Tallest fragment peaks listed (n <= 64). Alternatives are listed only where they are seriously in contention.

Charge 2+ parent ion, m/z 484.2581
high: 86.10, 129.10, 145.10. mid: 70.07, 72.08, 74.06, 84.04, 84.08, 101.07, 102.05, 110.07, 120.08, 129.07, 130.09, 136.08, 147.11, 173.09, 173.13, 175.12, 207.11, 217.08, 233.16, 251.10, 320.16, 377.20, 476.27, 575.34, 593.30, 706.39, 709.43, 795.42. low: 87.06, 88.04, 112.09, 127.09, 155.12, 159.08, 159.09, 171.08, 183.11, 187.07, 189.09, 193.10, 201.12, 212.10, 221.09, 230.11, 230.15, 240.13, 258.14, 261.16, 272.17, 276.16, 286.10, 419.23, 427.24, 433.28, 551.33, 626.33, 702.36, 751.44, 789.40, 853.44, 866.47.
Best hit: TAGYVVTEK
Confidence: 99%
Mods: none; Observed mass: 966.502 Da; Residues the ladder does not order: none
Peak labels:
147.11	y1
276.16	y2
377.20	y3
476.27	y4
575.34	y5
795.42	y7
866.47	y8
173.09	b2
230.11	b3
129.10	y1-H2O
130.09	y1-NH3
258.14	y2-H2O
212.10	b3-H2O
74.06	a1
145.10	a2
320.16	GYV internal
419.23	GYVV internal
72.08	immonium V
84.04	immonium E-H2O
84.08	immonium K-NH3
102.05	immonium E
136.08	immonium Y

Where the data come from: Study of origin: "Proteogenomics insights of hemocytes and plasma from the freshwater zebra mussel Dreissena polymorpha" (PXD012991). Organism of origin: Dreissena polymorpha. The peptides come from proteins digested with trypsin. Acquisition was done on Q Exactive.